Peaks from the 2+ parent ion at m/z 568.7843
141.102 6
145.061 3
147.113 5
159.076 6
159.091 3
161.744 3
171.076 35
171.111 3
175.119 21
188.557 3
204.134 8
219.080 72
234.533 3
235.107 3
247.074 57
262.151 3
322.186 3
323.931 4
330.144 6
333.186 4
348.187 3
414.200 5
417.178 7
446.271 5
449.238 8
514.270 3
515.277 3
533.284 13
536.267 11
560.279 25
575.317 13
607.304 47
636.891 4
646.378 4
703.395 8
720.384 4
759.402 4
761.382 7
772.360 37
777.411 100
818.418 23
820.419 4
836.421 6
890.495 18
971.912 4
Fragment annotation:
int(GS): 145.061
y1: 147.113
int(AS): 159.076
int(IG): 171.111
y2: 204.134
a2: 219.080
b2: 247.074
y4: 348.187
b4: 417.178
y5: 449.238
y6: 536.267
y7: 607.304
y8: 720.384
y9-H2O: 759.402
y9: 777.411
y10: 890.495
Shortlist: {"DMIGIASTGSGK": 0.99}
PTMs: none
Formula: C46H81N13O18S
Monoisotopic mass: 1135.5543 Da
Explained intensity: 58%
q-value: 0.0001
Order taken from the database: D1-M2, G9-S10

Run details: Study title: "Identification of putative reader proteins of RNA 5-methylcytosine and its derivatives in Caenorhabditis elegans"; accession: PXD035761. The sample originates from Caenorhabditis elegans. The sample: material: whole worm lysate, RNA bait pulldown; time: gravid adult; medium: NGM plates with E. coli HB101. The sample was digested using trypsin. MS/MS acquired on Q Exactive. The software merged each recognised isotope cluster into one peak at charge 1.